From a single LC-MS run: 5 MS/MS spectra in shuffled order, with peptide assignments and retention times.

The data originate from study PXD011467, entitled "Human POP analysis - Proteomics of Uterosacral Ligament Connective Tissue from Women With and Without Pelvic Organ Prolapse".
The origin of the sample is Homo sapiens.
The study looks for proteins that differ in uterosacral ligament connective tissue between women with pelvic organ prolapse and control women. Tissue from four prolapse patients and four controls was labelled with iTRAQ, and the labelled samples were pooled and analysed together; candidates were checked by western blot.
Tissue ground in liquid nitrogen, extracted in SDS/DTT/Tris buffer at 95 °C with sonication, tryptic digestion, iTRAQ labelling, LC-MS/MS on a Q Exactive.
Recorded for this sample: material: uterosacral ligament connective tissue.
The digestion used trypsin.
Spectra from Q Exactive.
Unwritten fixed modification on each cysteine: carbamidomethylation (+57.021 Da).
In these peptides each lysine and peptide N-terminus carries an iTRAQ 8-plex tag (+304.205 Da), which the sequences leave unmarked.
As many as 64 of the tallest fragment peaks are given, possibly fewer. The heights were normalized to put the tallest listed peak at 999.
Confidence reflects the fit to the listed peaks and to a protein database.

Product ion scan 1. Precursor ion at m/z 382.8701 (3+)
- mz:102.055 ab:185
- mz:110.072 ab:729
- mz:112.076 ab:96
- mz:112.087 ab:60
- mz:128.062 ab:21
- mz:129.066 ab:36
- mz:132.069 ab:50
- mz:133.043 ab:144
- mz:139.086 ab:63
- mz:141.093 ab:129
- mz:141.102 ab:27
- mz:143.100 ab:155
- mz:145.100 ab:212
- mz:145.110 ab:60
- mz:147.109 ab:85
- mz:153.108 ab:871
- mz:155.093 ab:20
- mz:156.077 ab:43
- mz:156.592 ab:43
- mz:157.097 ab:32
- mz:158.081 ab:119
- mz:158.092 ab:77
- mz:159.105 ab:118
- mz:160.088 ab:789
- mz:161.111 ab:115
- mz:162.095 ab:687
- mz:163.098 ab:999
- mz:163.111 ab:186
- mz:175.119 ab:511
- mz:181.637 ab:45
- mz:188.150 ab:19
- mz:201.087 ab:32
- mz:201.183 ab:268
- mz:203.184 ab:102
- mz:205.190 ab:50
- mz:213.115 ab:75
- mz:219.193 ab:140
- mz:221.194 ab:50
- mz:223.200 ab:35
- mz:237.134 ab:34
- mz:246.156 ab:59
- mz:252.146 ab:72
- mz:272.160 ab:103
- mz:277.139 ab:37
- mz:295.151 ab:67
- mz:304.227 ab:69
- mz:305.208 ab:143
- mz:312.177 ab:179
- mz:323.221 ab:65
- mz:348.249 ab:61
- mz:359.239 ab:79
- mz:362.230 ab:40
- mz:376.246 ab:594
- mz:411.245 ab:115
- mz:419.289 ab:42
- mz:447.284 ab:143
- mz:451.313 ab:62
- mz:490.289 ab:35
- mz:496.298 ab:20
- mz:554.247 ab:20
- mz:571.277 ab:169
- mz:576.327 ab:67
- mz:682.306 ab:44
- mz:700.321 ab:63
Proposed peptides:
1) AAECVHR: firm
Explained peaks:
- mz:102.055 ab:185 (imm. E)
- mz:110.072 ab:729 (imm. H)
- mz:112.076 ab:96 (?)
- mz:112.087 ab:60 (imm. R-NH3)
- mz:128.062 ab:21 (?)
- mz:129.066 ab:36 (?)
- mz:132.069 ab:50 (?)
- mz:133.043 ab:144 (imm. C(cam))
- mz:139.086 ab:63 (?)
- mz:141.093 ab:129 (?)
- mz:141.102 ab:27 (?)
- mz:143.100 ab:155 (?)
- mz:145.100 ab:212 (?)
- mz:145.110 ab:60 (?)
- mz:147.109 ab:85 (?)
- mz:153.108 ab:871 (?)
- mz:155.093 ab:20 (?)
- mz:156.077 ab:43 (?)
- mz:156.592 ab:43 (y2++)
- mz:157.097 ab:32 (?)
- mz:158.081 ab:119 (?)
- mz:158.092 ab:77 (y1-NH3)
- mz:159.105 ab:118 (?)
- mz:160.088 ab:789 (?)
- mz:161.111 ab:115 (?)
- mz:162.095 ab:687 (?)
- mz:163.098 ab:999 (?)
- mz:163.111 ab:186 (?)
- mz:175.119 ab:511 (y1)
- mz:181.637 ab:45 (?)
- mz:188.150 ab:19 (?)
- mz:201.087 ab:32 (?)
- mz:201.183 ab:268 (?)
- mz:203.184 ab:102 (?)
- mz:205.190 ab:50 (?)
- mz:213.115 ab:75 (?)
- mz:219.193 ab:140 (?)
- mz:221.194 ab:50 (?)
- mz:223.200 ab:35 (?)
- mz:237.134 ab:34 (?)
- mz:246.156 ab:59 (?)
- mz:252.146 ab:72 (?)
- mz:272.160 ab:103 (?)
- mz:277.139 ab:37 (?)
- mz:295.151 ab:67 (y2-NH3)
- mz:304.227 ab:69 (?)
- mz:305.208 ab:143 (?)
- mz:312.177 ab:179 (y2)
- mz:323.221 ab:65 (?)
- mz:348.249 ab:61 (a1)
- mz:359.239 ab:79 (?)
- mz:362.230 ab:40 (?)
- mz:376.246 ab:594 (b1)
- mz:411.245 ab:115 (y3)
- mz:419.289 ab:42 (a2)
- mz:447.284 ab:143 (b2)
- mz:451.313 ab:62 (?)
- mz:490.289 ab:35 (?)
- mz:496.298 ab:20 (?)
- mz:554.247 ab:20 (y4-NH3)
- mz:571.277 ab:169 (y4)
- mz:576.327 ab:67 (b3)
- mz:682.306 ab:44 (y5-H2O)
- mz:700.321 ab:63 (y5)
Retention time: 11.7 min

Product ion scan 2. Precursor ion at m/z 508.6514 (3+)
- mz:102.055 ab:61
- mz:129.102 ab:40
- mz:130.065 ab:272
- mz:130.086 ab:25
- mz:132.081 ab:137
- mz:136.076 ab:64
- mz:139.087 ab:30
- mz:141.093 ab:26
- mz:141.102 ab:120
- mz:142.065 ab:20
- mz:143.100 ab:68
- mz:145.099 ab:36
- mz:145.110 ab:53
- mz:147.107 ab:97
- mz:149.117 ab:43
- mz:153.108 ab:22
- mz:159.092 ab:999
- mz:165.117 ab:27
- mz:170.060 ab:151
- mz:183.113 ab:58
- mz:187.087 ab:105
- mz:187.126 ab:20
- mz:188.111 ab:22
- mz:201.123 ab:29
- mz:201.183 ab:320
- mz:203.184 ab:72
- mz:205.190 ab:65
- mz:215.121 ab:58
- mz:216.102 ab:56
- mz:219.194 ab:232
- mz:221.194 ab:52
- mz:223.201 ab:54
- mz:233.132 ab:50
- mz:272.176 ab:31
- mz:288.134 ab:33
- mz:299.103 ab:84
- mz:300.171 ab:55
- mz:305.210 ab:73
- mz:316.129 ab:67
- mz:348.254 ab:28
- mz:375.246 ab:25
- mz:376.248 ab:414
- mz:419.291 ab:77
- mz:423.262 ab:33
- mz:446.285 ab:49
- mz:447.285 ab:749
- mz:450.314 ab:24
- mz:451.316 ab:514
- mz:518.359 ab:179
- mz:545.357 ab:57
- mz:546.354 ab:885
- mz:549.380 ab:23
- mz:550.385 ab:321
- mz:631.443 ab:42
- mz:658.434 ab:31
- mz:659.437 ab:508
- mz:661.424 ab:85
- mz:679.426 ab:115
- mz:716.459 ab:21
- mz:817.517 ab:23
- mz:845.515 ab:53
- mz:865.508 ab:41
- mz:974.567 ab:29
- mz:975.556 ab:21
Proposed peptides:
1) AAVLWEVK: firm
Explained peaks:
- mz:102.055 ab:61 (imm. E)
- mz:129.102 ab:40 (?)
- mz:130.065 ab:272 (?)
- mz:130.086 ab:25 (?)
- mz:132.081 ab:137 (?)
- mz:136.076 ab:64 (?)
- mz:139.087 ab:30 (?)
- mz:141.093 ab:26 (?)
- mz:141.102 ab:120 (?)
- mz:142.065 ab:20 (?)
- mz:143.100 ab:68 (?)
- mz:145.099 ab:36 (?)
- mz:145.110 ab:53 (?)
- mz:147.107 ab:97 (?)
- mz:149.117 ab:43 (?)
- mz:153.108 ab:22 (?)
- mz:159.092 ab:999 (imm. W)
- mz:165.117 ab:27 (?)
- mz:170.060 ab:151 (?)
- mz:183.113 ab:58 (?)
- mz:187.087 ab:105 (?)
- mz:187.126 ab:20 (?)
- mz:188.111 ab:22 (?)
- mz:201.123 ab:29 (?)
- mz:201.183 ab:320 (?)
- mz:203.184 ab:72 (?)
- mz:205.190 ab:65 (?)
- mz:215.121 ab:58 (?)
- mz:216.102 ab:56 (?)
- mz:219.194 ab:232 (?)
- mz:221.194 ab:52 (?)
- mz:223.201 ab:54 (?)
- mz:233.132 ab:50 (?)
- mz:272.176 ab:31 (int LW-CO)
- mz:288.134 ab:33 (int WE-CO)
- mz:299.103 ab:84 (?)
- mz:300.171 ab:55 (int LW)
- mz:305.210 ab:73 (whole tag)
- mz:316.129 ab:67 (int WE)
- mz:348.254 ab:28 (a1)
- mz:375.246 ab:25 (?)
- mz:376.248 ab:414 (b1)
- mz:419.291 ab:77 (a2)
- mz:423.262 ab:33 (?)
- mz:446.285 ab:49 (?)
- mz:447.285 ab:749 (b2)
- mz:450.314 ab:24 (?)
- mz:451.316 ab:514 (y1)
- mz:518.359 ab:179 (a3)
- mz:545.357 ab:57 (?)
- mz:546.354 ab:885 (b3)
- mz:549.380 ab:23 (?)
- mz:550.385 ab:321 (y2)
- mz:631.443 ab:42 (a4)
- mz:658.434 ab:31 (?)
- mz:659.437 ab:508 (b4)
- mz:661.424 ab:85 (?)
- mz:679.426 ab:115 (y3)
- mz:716.459 ab:21 (?)
- mz:817.517 ab:23 (a5)
- mz:845.515 ab:53 (b5)
- mz:865.508 ab:41 (y4)
- mz:974.567 ab:29 (b6)
- mz:975.556 ab:21 (?)
Retention time: 54.3 min

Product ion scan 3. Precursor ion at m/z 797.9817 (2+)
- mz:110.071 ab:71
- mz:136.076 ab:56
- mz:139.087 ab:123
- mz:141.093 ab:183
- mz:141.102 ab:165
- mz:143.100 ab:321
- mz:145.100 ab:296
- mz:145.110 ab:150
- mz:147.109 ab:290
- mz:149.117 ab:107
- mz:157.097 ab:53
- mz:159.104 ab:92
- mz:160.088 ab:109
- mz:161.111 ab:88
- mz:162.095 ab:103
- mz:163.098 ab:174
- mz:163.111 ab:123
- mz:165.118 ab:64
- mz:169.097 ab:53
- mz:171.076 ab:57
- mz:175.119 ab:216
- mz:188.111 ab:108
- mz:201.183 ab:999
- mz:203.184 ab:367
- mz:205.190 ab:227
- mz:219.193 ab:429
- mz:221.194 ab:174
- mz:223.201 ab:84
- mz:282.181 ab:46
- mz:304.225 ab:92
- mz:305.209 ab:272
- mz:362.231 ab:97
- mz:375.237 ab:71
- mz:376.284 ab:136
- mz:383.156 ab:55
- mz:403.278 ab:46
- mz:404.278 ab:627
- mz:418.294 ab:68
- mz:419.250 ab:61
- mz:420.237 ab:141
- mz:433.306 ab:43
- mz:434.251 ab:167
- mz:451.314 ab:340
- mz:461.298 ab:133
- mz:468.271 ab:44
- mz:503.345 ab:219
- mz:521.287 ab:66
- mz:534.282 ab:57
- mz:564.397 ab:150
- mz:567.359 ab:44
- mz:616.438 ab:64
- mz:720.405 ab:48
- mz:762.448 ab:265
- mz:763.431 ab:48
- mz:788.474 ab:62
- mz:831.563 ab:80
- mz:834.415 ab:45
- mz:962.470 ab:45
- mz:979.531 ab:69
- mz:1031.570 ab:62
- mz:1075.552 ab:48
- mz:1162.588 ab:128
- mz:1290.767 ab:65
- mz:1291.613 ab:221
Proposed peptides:
1) VVLGDQDLK: firm
Explained peaks:
- mz:110.071 ab:71 (?)
- mz:136.076 ab:56 (?)
- mz:139.087 ab:123 (?)
- mz:141.093 ab:183 (?)
- mz:141.102 ab:165 (?)
- mz:143.100 ab:321 (?)
- mz:145.100 ab:296 (?)
- mz:145.110 ab:150 (?)
- mz:147.109 ab:290 (?)
- mz:149.117 ab:107 (?)
- mz:157.097 ab:53 (?)
- mz:159.104 ab:92 (?)
- mz:160.088 ab:109 (?)
- mz:161.111 ab:88 (?)
- mz:162.095 ab:103 (?)
- mz:163.098 ab:174 (?)
- mz:163.111 ab:123 (?)
- mz:165.118 ab:64 (?)
- mz:169.097 ab:53 (?)
- mz:171.076 ab:57 (?)
- mz:175.119 ab:216 (?)
- mz:188.111 ab:108 (?)
- mz:201.183 ab:999 (?)
- mz:203.184 ab:367 (?)
- mz:205.190 ab:227 (?)
- mz:219.193 ab:429 (?)
- mz:221.194 ab:174 (?)
- mz:223.201 ab:84 (?)
- mz:282.181 ab:46 (?)
- mz:304.225 ab:92 (?)
- mz:305.209 ab:272 (whole tag)
- mz:362.231 ab:97 (?)
- mz:375.237 ab:71 (?)
- mz:376.284 ab:136 (a1)
- mz:383.156 ab:55 (?)
- mz:403.278 ab:46 (?)
- mz:404.278 ab:627 (b1)
- mz:418.294 ab:68 (?)
- mz:419.250 ab:61 (?)
- mz:420.237 ab:141 (?)
- mz:433.306 ab:43 (y1-H2O)
- mz:434.251 ab:167 (?)
- mz:451.314 ab:340 (y1)
- mz:461.298 ab:133 (?)
- mz:468.271 ab:44 (?)
- mz:503.345 ab:219 (b2)
- mz:521.287 ab:66 (?)
- mz:534.282 ab:57 (?)
- mz:564.397 ab:150 (y2)
- mz:567.359 ab:44 (?)
- mz:616.438 ab:64 (?)
- mz:720.405 ab:48 (?)
- mz:762.448 ab:265 (?)
- mz:763.431 ab:48 (?)
- mz:788.474 ab:62 (b5)
- mz:831.563 ab:80 (?)
- mz:834.415 ab:45 (?)
- mz:962.470 ab:45 (?)
- mz:979.531 ab:69 (y6)
- mz:1031.570 ab:62 (?)
- mz:1075.552 ab:48 (?)
- mz:1162.588 ab:128 (?)
- mz:1290.767 ab:65 (?)
- mz:1291.613 ab:221 (?)
Retention time: 39.4 min

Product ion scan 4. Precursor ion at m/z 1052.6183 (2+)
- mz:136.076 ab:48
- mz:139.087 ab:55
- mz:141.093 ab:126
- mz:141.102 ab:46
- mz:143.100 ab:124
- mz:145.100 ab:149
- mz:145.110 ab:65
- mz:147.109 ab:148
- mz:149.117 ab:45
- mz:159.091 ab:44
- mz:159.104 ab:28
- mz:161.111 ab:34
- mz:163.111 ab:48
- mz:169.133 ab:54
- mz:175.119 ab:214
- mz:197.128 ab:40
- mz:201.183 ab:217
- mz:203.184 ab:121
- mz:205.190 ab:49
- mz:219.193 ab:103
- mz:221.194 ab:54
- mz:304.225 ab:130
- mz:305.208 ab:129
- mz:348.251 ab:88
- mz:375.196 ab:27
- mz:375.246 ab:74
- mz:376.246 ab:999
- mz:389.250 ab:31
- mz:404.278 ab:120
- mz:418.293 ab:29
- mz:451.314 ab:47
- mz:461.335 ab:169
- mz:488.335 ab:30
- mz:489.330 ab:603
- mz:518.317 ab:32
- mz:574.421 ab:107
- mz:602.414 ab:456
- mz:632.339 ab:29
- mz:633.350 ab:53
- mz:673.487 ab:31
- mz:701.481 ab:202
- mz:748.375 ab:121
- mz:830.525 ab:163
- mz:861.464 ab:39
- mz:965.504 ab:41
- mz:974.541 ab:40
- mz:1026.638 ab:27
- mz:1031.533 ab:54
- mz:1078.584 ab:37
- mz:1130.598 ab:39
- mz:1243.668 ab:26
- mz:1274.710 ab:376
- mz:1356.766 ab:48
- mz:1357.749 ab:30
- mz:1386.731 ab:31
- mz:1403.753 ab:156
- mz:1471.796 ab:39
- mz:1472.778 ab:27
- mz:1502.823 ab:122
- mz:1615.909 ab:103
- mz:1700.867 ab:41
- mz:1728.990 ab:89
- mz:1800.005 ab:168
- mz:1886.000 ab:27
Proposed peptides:
1) ALLVEPVINSYLLAER: firm
Explained peaks:
- mz:136.076 ab:48 (imm. Y)
- mz:139.087 ab:55 (?)
- mz:141.093 ab:126 (?)
- mz:141.102 ab:46 (?)
- mz:143.100 ab:124 (?)
- mz:145.100 ab:149 (?)
- mz:145.110 ab:65 (?)
- mz:147.109 ab:148 (?)
- mz:149.117 ab:45 (?)
- mz:159.091 ab:44 (?)
- mz:159.104 ab:28 (?)
- mz:161.111 ab:34 (?)
- mz:163.111 ab:48 (?)
- mz:169.133 ab:54 (int PV-CO)
- mz:175.119 ab:214 (y1)
- mz:197.128 ab:40 (int PV)
- mz:201.183 ab:217 (?)
- mz:203.184 ab:121 (?)
- mz:205.190 ab:49 (?)
- mz:219.193 ab:103 (?)
- mz:221.194 ab:54 (?)
- mz:304.225 ab:130 (?)
- mz:305.208 ab:129 (?)
- mz:348.251 ab:88 (a1)
- mz:375.196 ab:27 (y3)
- mz:375.246 ab:74 (?)
- mz:376.246 ab:999 (b1)
- mz:389.250 ab:31 (?)
- mz:404.278 ab:120 (?)
- mz:418.293 ab:29 (?)
- mz:451.314 ab:47 (?)
- mz:461.335 ab:169 (a2)
- mz:488.335 ab:30 (?)
- mz:489.330 ab:603 (b2)
- mz:518.317 ab:32 (?)
- mz:574.421 ab:107 (a3)
- mz:602.414 ab:456 (b3)
- mz:632.339 ab:29 (?)
- mz:633.350 ab:53 (?)
- mz:673.487 ab:31 (a4)
- mz:701.481 ab:202 (b4)
- mz:748.375 ab:121 (?)
- mz:830.525 ab:163 (b5)
- mz:861.464 ab:39 (?)
- mz:965.504 ab:41 (y8)
- mz:974.541 ab:40 (?)
- mz:1026.638 ab:27 (b7)
- mz:1031.533 ab:54 (?)
- mz:1078.584 ab:37 (y9)
- mz:1130.598 ab:39 (?)
- mz:1243.668 ab:26 (?)
- mz:1274.710 ab:376 (y11)
- mz:1356.766 ab:48 (?)
- mz:1357.749 ab:30 (?)
- mz:1386.731 ab:31 (y12-NH3)
- mz:1403.753 ab:156 (y12)
- mz:1471.796 ab:39 (?)
- mz:1472.778 ab:27 (?)
- mz:1502.823 ab:122 (y13)
- mz:1615.909 ab:103 (y14)
- mz:1700.867 ab:41 (?)
- mz:1728.990 ab:89 (y15)
- mz:1800.005 ab:168 (?)
- mz:1886.000 ab:27 (?)
Retention time: 85.4 min

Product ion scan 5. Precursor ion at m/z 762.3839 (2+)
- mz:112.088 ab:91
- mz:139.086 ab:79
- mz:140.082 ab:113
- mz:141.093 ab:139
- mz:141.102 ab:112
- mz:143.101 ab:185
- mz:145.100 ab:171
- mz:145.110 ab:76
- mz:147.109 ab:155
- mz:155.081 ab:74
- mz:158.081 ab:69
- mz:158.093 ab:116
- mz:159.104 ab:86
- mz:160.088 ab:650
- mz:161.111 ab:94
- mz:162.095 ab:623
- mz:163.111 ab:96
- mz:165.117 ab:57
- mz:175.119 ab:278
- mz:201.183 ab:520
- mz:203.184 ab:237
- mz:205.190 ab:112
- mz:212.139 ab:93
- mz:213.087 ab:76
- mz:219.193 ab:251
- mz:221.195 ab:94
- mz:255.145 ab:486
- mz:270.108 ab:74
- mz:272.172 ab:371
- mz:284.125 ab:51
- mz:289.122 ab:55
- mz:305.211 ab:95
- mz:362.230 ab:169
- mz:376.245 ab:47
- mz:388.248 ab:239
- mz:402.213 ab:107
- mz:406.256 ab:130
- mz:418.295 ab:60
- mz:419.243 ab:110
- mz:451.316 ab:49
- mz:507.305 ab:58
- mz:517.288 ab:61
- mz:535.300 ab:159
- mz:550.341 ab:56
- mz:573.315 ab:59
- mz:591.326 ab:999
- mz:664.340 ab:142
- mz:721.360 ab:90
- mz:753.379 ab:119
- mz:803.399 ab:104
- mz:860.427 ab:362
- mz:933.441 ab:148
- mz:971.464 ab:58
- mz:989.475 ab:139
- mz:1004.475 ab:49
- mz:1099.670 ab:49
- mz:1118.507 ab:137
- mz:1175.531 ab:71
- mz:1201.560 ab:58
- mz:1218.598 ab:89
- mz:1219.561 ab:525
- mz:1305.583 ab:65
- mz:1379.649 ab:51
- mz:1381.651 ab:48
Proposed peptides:
1) TEEGPDATFPR: firm
Explained peaks:
- mz:112.088 ab:91 (imm. R-NH3)
- mz:139.086 ab:79 (?)
- mz:140.082 ab:113 (?)
- mz:141.093 ab:139 (?)
- mz:141.102 ab:112 (?)
- mz:143.101 ab:185 (?)
- mz:145.100 ab:171 (?)
- mz:145.110 ab:76 (?)
- mz:147.109 ab:155 (?)
- mz:155.081 ab:74 (int GP)
- mz:158.081 ab:69 (?)
- mz:158.093 ab:116 (y1-NH3)
- mz:159.104 ab:86 (?)
- mz:160.088 ab:650 (?)
- mz:161.111 ab:94 (?)
- mz:162.095 ab:623 (?)
- mz:163.111 ab:96 (?)
- mz:165.117 ab:57 (?)
- mz:175.119 ab:278 (y1)
- mz:201.183 ab:520 (?)
- mz:203.184 ab:237 (?)
- mz:205.190 ab:112 (?)
- mz:212.139 ab:93 (?)
- mz:213.087 ab:76 (int PD)
- mz:219.193 ab:251 (?)
- mz:221.195 ab:94 (?)
- mz:255.145 ab:486 (y2-NH3)
- mz:270.108 ab:74 (int GPD)
- mz:272.172 ab:371 (y2)
- mz:284.125 ab:51 (int EGP)
- mz:289.122 ab:55 (?)
- mz:305.211 ab:95 (whole tag)
- mz:362.230 ab:169 (?)
- mz:376.245 ab:47 (?)
- mz:388.248 ab:239 (?)
- mz:402.213 ab:107 (y7++)
- mz:406.256 ab:130 (b1)
- mz:418.295 ab:60 (?)
- mz:419.243 ab:110 (y3)
- mz:451.316 ab:49 (?)
- mz:507.305 ab:58 (a2)
- mz:517.288 ab:61 (b2-H2O)
- mz:535.300 ab:159 (b2)
- mz:550.341 ab:56 (?)
- mz:573.315 ab:59 (y5-H2O)
- mz:591.326 ab:999 (y5)
- mz:664.340 ab:142 (b3)
- mz:721.360 ab:90 (b4)
- mz:753.379 ab:119 (precursor-H2O++)
- mz:803.399 ab:104 (y7)
- mz:860.427 ab:362 (y8)
- mz:933.441 ab:148 (b6)
- mz:971.464 ab:58 (y9-H2O)
- mz:989.475 ab:139 (y9)
- mz:1004.475 ab:49 (b7)
- mz:1099.670 ab:49 (?)
- mz:1118.507 ab:137 (y10)
- mz:1175.531 ab:71 (?)
- mz:1201.560 ab:58 (?)
- mz:1218.598 ab:89 (?)
- mz:1219.561 ab:525 (?)
- mz:1305.583 ab:65 (?)
- mz:1379.649 ab:51 (?)
- mz:1381.651 ab:48 (?)
Retention time: 31.8 min